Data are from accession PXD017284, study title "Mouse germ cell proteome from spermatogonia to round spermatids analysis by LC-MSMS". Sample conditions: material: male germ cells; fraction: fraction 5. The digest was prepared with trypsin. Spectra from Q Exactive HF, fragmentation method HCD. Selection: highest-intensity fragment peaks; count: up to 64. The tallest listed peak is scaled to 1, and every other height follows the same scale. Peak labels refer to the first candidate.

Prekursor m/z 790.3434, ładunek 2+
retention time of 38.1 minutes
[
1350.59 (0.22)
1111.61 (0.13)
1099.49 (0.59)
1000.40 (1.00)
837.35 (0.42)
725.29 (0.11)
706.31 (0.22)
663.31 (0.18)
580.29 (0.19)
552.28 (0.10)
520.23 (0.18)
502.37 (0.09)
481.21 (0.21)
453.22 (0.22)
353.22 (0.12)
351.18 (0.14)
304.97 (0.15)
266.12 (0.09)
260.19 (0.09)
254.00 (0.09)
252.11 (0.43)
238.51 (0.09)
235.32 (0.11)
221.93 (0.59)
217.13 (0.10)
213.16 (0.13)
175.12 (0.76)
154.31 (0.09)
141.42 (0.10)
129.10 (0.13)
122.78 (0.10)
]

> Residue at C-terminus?
Arginine [R].

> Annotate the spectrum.
175.12 → y1+
252.11 → int GGH
453.22 → a5+
481.21 → b5+
520.23 → y4+
580.29 → b6+
706.31 → y5+
837.35 → y6+
1099.49 → y8+
1350.59 → y11+

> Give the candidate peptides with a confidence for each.
TQGGHVYMWGQC[Carbamidomethyl]R
Chance of being right: 0.99

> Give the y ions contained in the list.
y1, y4, y5, y6, y8 and y11.

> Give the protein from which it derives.
RCC1 and BTB domain-containing protein 1 (Rcbtb1, Q6NXM2), residues 302 to 314; it is shared, with other genes numbering 1.